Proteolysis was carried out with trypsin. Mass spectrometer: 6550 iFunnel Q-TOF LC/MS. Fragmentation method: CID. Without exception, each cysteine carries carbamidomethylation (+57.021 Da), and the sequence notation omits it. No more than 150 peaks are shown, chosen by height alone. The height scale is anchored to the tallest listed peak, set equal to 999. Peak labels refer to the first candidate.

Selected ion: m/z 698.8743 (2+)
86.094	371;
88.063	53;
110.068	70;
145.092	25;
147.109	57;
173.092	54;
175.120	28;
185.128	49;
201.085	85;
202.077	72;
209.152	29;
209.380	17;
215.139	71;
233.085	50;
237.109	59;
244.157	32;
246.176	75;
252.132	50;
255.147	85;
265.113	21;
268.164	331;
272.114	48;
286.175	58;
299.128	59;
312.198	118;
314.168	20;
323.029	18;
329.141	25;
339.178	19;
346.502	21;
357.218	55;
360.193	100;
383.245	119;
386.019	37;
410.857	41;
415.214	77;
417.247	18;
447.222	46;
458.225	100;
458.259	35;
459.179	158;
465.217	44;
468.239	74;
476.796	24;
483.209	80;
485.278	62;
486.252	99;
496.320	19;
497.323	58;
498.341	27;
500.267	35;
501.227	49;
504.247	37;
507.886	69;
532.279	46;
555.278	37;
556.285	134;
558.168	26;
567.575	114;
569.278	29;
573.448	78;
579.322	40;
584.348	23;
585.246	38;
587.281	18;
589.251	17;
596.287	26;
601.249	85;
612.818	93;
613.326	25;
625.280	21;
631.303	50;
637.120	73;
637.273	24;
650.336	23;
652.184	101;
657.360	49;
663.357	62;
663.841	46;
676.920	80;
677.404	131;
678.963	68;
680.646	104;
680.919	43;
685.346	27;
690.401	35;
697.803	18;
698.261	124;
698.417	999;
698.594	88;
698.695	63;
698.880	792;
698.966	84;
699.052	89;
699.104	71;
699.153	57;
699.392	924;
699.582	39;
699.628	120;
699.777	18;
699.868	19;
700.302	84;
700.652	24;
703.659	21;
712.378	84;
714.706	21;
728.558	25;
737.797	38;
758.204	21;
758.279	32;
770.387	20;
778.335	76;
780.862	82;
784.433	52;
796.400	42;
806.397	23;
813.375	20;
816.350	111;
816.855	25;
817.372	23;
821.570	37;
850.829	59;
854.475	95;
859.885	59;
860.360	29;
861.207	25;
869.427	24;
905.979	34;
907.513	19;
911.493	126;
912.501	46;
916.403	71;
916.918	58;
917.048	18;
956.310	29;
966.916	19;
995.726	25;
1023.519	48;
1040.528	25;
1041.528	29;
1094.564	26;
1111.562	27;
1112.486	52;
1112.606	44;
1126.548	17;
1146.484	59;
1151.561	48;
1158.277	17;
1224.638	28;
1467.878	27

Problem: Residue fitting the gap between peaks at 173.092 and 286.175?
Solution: Difference 113.083, in line with leucine or isoleucine (L/I) (residue mass 113.084).

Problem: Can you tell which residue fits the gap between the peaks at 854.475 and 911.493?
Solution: The separation is 57.018, consistent with glycine (G) at residue mass 57.021.

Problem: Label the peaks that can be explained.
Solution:
86.094 imm(L/I)
110.068 imm(H)
147.109 y1
173.092 b2
246.176 y2
268.164 b3-H2O
286.175 b3
314.168 LAE internal
329.141 AEGA internal
357.218 b4
383.245 y3
415.214 TLAE internal
458.259 a5
468.239 b5-H2O
486.252 b5
496.320 y4
556.285 y11^2+
612.818 y12^2+
663.357 y13^2+
685.346 b8
854.475 y8
911.493 y9
912.501 y9 M+1
1023.519 y10-NH3
1040.528 y10
1041.528 y10 M+1
1094.564 y11-NH3
1111.562 y11
1151.561 b12
1224.638 y12

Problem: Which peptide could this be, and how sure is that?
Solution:
* ATLAEGAAESLHVK [near certain, 99%]

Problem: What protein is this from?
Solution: Fructose-bisphosphate aldolase (L484_013807, W9R450, Morus notabilis), residues 341 to 354; number of other genes with the same peptide: 1.

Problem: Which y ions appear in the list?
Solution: y1, y2, y3, y4, y8, y9, y10, y11, y12 and y13.

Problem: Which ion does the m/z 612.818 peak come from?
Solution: m/z 612.818 corresponds to y12^2+, i.e. the last 12 residues (LAEGAAESLHVK), charge 2+.

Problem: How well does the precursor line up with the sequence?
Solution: By calculation the m/z is 698.8752, which means an error of -1.2 ppm.